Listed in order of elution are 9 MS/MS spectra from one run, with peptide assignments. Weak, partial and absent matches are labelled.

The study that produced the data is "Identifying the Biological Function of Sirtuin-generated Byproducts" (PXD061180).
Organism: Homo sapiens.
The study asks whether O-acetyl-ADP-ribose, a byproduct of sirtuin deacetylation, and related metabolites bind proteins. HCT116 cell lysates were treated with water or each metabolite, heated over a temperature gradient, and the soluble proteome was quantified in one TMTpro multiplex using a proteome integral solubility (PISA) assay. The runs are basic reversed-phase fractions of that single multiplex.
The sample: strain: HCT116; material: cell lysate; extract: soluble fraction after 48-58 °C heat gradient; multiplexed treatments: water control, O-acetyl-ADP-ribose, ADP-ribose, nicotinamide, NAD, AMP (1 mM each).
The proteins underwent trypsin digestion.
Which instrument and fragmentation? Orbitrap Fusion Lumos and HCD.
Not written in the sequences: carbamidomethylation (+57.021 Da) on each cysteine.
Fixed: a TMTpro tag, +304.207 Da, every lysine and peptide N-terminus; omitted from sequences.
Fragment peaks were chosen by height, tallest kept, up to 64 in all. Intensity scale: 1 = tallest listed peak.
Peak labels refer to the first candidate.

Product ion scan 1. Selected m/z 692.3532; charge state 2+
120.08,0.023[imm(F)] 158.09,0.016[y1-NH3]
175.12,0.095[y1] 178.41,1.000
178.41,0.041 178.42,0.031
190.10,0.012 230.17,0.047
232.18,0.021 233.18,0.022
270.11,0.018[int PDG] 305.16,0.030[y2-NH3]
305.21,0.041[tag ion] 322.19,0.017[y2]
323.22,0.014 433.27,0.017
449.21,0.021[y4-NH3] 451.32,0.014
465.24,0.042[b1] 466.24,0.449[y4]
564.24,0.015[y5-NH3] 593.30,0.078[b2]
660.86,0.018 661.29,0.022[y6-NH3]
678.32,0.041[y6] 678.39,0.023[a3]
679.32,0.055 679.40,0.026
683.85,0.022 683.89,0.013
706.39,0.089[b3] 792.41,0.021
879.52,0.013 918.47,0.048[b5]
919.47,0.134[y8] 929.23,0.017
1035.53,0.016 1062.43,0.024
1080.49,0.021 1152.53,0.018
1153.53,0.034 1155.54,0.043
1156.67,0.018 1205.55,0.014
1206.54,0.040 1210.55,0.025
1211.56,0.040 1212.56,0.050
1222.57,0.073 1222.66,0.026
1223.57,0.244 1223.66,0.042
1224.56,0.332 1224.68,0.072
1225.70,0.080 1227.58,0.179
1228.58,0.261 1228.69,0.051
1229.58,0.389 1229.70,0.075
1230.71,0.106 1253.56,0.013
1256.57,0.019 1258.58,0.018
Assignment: CQLPDGSFR
Chance of being right: 0.99

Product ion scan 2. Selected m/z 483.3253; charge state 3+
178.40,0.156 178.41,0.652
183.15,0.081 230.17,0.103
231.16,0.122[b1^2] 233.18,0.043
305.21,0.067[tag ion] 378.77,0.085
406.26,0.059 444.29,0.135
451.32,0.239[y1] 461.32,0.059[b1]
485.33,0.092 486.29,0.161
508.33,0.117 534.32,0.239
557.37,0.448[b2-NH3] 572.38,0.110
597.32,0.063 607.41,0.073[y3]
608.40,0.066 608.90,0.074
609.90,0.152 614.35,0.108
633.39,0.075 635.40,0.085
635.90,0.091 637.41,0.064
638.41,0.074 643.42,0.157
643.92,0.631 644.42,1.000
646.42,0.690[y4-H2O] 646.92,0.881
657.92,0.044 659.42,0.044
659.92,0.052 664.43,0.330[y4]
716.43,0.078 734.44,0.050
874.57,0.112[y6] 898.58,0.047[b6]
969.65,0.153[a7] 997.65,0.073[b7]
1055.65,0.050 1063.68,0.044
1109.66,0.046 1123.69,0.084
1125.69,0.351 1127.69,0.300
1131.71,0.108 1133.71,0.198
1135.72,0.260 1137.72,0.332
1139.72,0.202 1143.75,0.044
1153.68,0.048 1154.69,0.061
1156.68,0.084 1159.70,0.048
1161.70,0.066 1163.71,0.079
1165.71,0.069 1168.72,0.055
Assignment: RIPIGGVK
Chance of being right: 0.90

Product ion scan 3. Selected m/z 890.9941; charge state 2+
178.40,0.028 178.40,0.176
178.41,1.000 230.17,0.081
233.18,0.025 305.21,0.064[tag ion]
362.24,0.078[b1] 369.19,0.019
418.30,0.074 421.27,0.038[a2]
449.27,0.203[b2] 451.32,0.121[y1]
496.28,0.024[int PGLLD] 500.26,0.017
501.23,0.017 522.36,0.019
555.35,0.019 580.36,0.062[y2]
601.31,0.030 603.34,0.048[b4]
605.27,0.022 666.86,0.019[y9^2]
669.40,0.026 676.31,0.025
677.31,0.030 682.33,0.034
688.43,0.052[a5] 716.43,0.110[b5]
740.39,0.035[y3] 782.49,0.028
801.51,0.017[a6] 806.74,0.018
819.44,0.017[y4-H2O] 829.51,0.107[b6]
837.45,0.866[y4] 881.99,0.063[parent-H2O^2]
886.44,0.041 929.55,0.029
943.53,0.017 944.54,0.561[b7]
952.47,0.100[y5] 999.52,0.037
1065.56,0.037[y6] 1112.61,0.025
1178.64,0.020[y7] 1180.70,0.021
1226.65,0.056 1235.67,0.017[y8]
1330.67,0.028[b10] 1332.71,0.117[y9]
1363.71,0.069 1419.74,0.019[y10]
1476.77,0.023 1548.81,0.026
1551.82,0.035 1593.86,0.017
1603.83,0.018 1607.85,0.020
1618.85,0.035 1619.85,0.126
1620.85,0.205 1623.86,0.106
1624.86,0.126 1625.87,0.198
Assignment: GSPGLLDPCEK
Chance of being right: 0.99

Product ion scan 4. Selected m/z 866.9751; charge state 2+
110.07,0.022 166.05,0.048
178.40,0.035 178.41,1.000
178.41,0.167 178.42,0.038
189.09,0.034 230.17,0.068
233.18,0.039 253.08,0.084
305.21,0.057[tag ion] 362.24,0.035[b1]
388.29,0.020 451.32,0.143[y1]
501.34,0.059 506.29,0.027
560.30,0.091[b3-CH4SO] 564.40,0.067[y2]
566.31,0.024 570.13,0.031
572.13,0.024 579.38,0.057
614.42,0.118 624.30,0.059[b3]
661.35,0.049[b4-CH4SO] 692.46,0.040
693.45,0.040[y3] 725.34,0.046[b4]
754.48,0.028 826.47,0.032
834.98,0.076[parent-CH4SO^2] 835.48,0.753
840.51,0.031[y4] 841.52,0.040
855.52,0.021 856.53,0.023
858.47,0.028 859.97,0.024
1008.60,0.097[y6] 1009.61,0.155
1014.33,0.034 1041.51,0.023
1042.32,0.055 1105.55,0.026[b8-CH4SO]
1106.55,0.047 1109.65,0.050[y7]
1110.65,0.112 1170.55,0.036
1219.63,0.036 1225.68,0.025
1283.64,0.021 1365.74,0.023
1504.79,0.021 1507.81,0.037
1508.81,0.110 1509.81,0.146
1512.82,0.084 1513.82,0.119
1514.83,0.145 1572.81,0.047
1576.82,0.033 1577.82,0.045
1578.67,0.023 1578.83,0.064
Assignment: GM[Oxidation]DTPAFELK
Chance of being right: 0.90

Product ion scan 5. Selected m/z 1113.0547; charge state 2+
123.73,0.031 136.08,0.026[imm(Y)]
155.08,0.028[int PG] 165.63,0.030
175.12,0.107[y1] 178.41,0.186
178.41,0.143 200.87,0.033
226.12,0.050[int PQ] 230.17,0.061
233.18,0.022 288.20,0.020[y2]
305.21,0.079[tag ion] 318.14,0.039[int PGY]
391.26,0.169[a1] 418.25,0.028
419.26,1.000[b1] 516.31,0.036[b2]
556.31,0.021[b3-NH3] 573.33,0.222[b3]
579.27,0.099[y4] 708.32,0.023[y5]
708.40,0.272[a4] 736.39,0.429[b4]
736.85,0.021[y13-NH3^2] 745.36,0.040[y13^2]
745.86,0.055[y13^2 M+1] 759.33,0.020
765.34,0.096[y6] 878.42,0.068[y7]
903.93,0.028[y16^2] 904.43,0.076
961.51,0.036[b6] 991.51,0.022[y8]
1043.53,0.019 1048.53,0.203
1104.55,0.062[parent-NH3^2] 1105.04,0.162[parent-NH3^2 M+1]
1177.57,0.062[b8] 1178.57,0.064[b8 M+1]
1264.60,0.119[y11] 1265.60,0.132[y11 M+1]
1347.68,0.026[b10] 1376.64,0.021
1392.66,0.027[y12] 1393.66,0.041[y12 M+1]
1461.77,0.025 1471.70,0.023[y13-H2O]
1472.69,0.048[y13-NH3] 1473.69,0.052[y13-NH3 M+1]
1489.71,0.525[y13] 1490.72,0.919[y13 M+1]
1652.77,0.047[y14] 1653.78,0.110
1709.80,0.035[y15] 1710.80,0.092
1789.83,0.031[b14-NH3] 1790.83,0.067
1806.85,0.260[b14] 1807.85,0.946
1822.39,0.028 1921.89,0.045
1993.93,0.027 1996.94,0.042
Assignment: NPGYPQSEGLLGECMIR
Chance of being right: 0.99

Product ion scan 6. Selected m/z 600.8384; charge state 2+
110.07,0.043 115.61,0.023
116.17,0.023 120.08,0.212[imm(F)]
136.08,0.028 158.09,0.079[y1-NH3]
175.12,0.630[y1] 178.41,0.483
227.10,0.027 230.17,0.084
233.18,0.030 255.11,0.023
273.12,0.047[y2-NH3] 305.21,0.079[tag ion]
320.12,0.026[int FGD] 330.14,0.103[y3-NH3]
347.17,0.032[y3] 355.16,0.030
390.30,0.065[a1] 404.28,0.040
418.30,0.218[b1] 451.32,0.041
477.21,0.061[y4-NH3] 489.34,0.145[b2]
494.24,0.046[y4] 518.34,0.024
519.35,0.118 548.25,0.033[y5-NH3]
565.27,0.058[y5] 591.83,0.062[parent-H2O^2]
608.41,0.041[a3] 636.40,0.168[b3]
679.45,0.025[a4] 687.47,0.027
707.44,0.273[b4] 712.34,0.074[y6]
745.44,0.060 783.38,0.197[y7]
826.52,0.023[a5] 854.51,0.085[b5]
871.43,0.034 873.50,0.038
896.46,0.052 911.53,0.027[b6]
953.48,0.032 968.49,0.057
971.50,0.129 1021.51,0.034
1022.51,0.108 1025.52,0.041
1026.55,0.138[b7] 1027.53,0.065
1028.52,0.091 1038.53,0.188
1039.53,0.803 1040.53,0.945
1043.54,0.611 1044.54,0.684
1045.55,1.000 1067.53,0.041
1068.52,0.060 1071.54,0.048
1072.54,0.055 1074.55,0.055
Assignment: LAFAFGDR
Chance of being right: 0.99

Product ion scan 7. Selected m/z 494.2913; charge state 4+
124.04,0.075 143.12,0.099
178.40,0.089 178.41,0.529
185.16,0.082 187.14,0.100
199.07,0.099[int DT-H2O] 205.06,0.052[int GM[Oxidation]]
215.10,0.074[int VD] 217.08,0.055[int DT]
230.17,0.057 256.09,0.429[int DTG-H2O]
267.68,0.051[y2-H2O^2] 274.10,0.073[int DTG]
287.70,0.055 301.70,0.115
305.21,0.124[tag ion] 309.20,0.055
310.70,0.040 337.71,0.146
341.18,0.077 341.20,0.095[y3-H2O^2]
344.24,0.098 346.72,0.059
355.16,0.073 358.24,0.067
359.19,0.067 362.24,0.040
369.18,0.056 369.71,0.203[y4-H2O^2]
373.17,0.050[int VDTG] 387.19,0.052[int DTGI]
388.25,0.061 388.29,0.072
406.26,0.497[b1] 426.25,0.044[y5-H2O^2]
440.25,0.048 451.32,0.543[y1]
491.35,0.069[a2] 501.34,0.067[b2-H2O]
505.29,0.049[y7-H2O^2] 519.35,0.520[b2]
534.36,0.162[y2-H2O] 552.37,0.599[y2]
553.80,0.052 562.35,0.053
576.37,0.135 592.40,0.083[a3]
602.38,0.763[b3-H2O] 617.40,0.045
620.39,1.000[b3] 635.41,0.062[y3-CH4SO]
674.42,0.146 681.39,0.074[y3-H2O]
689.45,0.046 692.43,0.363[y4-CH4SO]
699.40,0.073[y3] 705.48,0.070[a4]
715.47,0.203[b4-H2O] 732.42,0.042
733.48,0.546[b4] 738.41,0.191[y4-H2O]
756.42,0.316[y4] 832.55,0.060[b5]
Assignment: TLTIVDTGIGM[Oxidation]TK
Chance of being right: 0.50
Other candidates: TLTLVDTGIGM[Oxidation]TK 0.50
I/L variants: identical fragment masses.

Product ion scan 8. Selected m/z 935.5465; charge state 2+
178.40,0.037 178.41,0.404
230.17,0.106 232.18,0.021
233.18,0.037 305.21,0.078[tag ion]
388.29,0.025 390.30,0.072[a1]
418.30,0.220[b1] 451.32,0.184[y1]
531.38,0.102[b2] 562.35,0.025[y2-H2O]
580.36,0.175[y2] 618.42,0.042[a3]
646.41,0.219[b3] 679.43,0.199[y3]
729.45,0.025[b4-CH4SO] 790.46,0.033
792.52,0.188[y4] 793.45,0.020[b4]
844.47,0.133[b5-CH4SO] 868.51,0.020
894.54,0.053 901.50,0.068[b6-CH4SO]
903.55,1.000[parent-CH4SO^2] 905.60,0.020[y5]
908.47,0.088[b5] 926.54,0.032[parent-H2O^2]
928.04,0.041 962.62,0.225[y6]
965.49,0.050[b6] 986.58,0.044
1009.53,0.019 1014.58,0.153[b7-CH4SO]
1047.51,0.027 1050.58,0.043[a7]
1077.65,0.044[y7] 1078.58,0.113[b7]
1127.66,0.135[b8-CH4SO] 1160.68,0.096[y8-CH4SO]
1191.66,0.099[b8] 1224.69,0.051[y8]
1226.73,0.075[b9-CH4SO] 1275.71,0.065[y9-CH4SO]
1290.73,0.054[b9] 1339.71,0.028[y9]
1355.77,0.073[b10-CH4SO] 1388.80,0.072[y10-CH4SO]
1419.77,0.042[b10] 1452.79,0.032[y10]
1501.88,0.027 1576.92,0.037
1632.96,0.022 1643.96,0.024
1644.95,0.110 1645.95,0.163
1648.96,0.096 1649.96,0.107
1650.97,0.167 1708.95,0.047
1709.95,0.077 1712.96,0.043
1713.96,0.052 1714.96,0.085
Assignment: LLDM[Oxidation]DGIIVEK
Chance of being right: 0.99

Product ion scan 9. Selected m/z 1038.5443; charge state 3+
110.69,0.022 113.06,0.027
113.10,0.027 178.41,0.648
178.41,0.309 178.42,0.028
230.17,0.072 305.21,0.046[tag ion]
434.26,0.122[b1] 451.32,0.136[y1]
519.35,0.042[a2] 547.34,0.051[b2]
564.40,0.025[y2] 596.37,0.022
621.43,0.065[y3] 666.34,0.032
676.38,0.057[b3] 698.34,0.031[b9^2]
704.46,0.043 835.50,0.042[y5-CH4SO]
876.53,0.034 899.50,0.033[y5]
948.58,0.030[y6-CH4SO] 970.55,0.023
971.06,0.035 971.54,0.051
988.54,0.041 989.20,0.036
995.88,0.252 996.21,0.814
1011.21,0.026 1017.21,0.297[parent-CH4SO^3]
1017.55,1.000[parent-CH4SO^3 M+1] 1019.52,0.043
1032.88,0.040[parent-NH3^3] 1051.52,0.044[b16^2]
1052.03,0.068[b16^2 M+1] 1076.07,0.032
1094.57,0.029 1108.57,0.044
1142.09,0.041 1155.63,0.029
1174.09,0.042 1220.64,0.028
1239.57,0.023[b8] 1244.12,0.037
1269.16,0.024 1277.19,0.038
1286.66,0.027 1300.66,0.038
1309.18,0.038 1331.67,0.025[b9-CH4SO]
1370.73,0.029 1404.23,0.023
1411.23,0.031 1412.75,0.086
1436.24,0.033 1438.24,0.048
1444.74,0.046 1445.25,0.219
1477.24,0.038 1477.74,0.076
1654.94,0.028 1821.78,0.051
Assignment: EIEM[Oxidation]ASEERPPAQALEIM[Oxidation]MGLK
Chance of being right: 0.50
Other candidates: EIEM[Oxidation]ASEERPPAQALEIMM[Oxidation]GLK 0.40
Same sequence; the site is what is uncertain.